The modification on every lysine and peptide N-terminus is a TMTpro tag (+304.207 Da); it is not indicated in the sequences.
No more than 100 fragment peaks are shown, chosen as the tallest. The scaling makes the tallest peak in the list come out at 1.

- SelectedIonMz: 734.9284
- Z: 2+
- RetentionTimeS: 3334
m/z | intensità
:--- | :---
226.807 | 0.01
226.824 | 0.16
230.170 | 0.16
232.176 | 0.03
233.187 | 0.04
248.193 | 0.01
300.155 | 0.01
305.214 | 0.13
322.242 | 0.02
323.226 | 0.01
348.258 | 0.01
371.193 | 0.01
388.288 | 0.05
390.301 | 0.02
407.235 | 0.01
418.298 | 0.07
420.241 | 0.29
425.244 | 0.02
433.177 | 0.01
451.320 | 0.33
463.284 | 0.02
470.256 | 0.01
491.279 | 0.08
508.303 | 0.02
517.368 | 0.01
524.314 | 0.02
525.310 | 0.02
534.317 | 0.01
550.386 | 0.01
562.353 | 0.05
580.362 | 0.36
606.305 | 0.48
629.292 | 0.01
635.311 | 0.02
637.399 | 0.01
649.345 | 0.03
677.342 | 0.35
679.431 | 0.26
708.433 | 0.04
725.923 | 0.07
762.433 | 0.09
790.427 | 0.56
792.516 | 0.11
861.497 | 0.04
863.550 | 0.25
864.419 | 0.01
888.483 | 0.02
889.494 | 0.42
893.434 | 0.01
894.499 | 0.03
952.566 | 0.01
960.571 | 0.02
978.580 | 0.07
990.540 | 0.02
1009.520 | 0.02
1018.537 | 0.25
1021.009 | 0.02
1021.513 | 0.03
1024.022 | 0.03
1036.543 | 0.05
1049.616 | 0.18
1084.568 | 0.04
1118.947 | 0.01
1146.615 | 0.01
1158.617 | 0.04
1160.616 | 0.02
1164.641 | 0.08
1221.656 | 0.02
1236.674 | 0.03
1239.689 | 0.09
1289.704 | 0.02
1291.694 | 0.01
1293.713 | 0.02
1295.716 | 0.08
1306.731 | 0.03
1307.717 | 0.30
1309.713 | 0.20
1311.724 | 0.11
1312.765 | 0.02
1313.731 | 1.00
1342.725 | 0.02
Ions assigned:
451.320 → y1 +K
580.362 → y2 +E
679.431 → y3 +V
792.516 → y4 +L
863.550 → y5 +A
978.580 → y6 +D
1049.616 → y7 +A
525.310 → y7^2
420.241 → b1 +D
491.279 → b2 +A
606.305 → b3 +D
677.342 → b4 +A
790.427 → b5 +L
889.494 → b6 +V
1018.537 → b7 +E
562.353 → y2-H2O
960.571 → y6-H2O
463.284 → a2
649.345 → a4
762.433 → a5
861.497 → a6
990.540 → a7
725.923 → precursor-H2O^2
300.155 → DAL internal
371.193 → ADAL internal
305.214 → tag ion
Hits:
* DADALVEK: 99%
Formula: C52[13C]14H111N11[15N]4O21
Theoretical neutral mass: 1467.8430 Da
Mass error: -0.5 ppm
Matched intensity: 59%
Cleavages seen: 7 of 7
Observed mass: 1467.842 Da
Order not shown by the fragments: none

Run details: Proteolytic enzyme: trypsin. The peptides were measured on Orbitrap Fusion Lumos.